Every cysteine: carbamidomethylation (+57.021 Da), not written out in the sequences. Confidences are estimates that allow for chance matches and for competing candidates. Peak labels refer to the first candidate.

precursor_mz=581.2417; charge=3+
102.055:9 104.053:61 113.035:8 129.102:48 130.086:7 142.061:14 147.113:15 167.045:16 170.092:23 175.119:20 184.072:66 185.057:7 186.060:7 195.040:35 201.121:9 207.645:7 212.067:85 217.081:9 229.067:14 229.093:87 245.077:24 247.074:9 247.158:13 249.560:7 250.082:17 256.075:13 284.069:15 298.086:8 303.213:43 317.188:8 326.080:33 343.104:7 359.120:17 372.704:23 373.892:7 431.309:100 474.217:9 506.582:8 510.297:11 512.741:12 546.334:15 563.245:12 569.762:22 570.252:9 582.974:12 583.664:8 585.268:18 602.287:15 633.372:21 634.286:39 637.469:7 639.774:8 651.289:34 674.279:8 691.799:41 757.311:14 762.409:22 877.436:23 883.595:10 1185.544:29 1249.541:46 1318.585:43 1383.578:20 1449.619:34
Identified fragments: y(1) (147.113), y(2) (303.213), y(3) (431.309), y(4) (546.334), y(5) (633.372), y(5)^2 (317.188), y(6) (762.409), y(7) (877.436), y(8)^2 (512.741), y(9)^2 (569.762), y(10)^2 (634.286), y(11)^2 (691.799), y(12)^2 (757.311), b(2) (229.093), y(1)-18 (129.102), y(1)-17 (130.086), y(3)-17^2 (207.645), y(6)-18^2 (372.704), y(10)-18 (1249.541), y(10)-64^2 (602.287), y(11)-64 (1318.585), y(12)-64 (1449.619), b(2)-17 (212.067), b(3)-17 (343.104), internal-ES (217.081), internal-DE (245.077), internal-MD (247.074), internal-DEN (359.120), imm E (102.055), imm M (104.053)
Interpretation: NNMDENM(ox)DESDKRK (99%)
Calculated mass: 1740.7043 Da | Error: -0.6 ppm | Share of listed intensity explained: 63% | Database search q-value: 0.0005 | Organism: Homo sapiens | Residues the ladder does not order: none

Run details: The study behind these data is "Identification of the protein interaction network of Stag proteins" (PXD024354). Taxon: Homo sapiens. Sample conditions: strain: HCT116 RAD21-mAID-mClover OsTIR1; material: chromatin-bound protein immunoprecipitate. Peptides were produced with trypsin as the protease. Which instrument? Q Exactive. Processing: isotope clusters collapsed and converted to charge 1; other peaks left as measured.